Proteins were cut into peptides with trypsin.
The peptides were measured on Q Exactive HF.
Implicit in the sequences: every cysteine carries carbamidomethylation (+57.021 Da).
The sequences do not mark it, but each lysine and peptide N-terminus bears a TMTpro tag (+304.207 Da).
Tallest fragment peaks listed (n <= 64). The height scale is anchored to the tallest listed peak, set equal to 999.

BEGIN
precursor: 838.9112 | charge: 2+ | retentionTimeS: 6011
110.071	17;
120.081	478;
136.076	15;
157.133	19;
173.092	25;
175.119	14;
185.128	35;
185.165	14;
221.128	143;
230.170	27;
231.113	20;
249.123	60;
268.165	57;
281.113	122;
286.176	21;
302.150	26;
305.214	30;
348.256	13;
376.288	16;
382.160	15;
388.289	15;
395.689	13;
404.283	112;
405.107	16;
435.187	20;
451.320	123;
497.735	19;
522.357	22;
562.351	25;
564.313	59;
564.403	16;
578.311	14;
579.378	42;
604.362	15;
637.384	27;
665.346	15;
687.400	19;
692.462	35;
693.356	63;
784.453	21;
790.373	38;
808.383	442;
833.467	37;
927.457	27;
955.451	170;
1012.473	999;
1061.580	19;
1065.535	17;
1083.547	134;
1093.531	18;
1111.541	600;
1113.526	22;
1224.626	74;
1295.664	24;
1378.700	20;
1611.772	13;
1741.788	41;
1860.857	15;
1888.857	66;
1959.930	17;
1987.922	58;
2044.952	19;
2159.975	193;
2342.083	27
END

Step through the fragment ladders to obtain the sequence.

The precursor at m/z 838.9112, charge 2+, has a neutral mass of 1675.808 Da.

y ions read from the C-terminal end; the starting point is water plus a proton (19.018):
y2 281.113: +262.095 = tentatively D + F, or M + M, order unknown
y3 382.160: +101.047 = T
y? 665.346: +283.186 = an unread stretch
Whole peptide (MH+) minus the last y ion: 1011.47 = an unread stretch

Beginning at a proton (1.007), read the b ions from the N-terminus:
b1 404.283: +403.276 = V with the terminal +304.21
b2 564.313: +160.030 = C(+57.02)
b3 693.356: +129.043 = E
b4 808.383: +115.027 = D
b5 955.451: +147.068 = F
b6 1012.473: +57.022 = G
b7 1111.541: +99.068 = V
b8 1224.626: +113.085 = L/I
b9 1295.664: +71.038 = A
From the final b ion to the whole peptide (MH+ minus water): 363.14 = an unread stretch

Reading, N- to C-terminus: VCEDFGVLAT<gap 262.095> (unresolved stretches are given as masses). Read L as L or I.

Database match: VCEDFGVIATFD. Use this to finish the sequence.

FD accounts for the 262.095 gap (calc. 262.095).
Calculated mass 1675.809 Da; observed 1675.808 Da.

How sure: 99%
Assigned peaks:
1012.473 → b6
1111.541 → b7
120.081 → imm. F
808.383 → b4
955.451 → b5
221.128 → int TF-28
1083.547 → a7
281.113 → y2
404.283 → b1
1224.626 → b8
693.356 → b3
249.123 → int TF
564.313 → b2
268.165 → int IAT-18
790.373 → b4-18
185.128 → int IA
305.214 → cleaved tag
927.457 → a5
173.092 → int AT
1295.664 → b9
286.176 → int IAT
435.187 → y4-18
1378.700 → b10-18
231.113 → int TF-18
157.133 → int IA-28
1093.531 → b7-18
376.288 → a1
405.107 → int CED
665.346 → y6
382.160 → y3